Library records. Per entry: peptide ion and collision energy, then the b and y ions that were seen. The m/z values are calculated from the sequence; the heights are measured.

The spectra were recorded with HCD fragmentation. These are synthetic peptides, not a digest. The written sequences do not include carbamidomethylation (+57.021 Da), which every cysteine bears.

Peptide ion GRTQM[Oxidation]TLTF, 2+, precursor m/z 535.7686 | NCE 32
905.451[37.01] = b_8
804.403[89.01] = b_7
691.319[81.98] = b_6
590.271[28.00] = b_5
453.229[36.01] = b_8^2+
443.236[18.99] = b_4
402.705[4.00] = b_7^2+
346.163[24.00] = b_6^2+
315.178[2.00] = b_3
295.639[10.00] = b_5^2+
267.134[100.00] = y_2
214.130[4.00] = b_2
166.086[91.02] = y_1

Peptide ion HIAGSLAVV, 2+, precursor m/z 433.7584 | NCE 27
749.430[18.99] = b_8
650.362[100.00] = b_7
579.325[27.00] = b_6
466.241[4.00] = b_5
325.685[11.00] = b_7^2+
322.187[1.00] = b_3
290.166[3.00] = b_6^2+
251.150[5.00] = b_2
217.155[13.00] = y_2
118.086[15.00] = y_1

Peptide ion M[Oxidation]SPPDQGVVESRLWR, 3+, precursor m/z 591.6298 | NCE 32
813.423[9.86] = y_14^2+
769.907[100.00] = y_13^2+
721.381[87.35] = y_12^2+
717.415[2.82] = y_5
672.855[18.31] = y_11^2+
615.341[30.98] = y_10^2+
551.312[11.27] = y_9^2+
474.282[1.41] = y_3
359.211[15.49] = y_5^2+
332.127[2.82] = b_3
235.075[18.31] = b_2
175.119[4.23] = y_1

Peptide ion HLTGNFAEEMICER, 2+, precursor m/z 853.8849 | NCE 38
1569.704[6.00] = y_13
1456.620[39.99] = y_12
1355.572[18.01] = y_11
1298.550[3.00] = y_10
1184.507[12.00] = y_9
1037.439[21.00] = y_8
999.453[2.00] = b_9
966.402[11.00] = y_7
837.359[17.00] = y_6
708.317[15.00] = y_5
577.276[6.00] = y_4
464.192[10.00] = y_3
352.198[2.00] = b_3
304.162[2.00] = y_2
251.150[100.00] = b_2
175.119[33.01] = y_1

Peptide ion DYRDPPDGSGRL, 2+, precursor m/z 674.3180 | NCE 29
913.437[1.00] = y_9
859.358[18.99] = b_7
798.410[52.98] = y_8
744.331[5.00] = b_6
701.358[2.00] = y_7
616.805[100.00] = y_11^2+
608.771[5.00] = b_11^2+
604.305[7.00] = y_6
550.226[62.99] = b_4
535.273[2.00] = y_10^2+
489.278[33.01] = y_5
435.199[15.00] = b_3
399.709[2.00] = y_8^2+

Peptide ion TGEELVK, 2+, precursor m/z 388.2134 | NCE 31
674.372[100.00] = y_6
617.350[31.01] = y_5
488.308[28.00] = y_4
417.162[6.00] = b_4
359.265[21.00] = y_3
288.119[10.00] = b_3
246.181[41.99] = y_2
159.076[52.00] = b_2
147.113[66.02] = y_1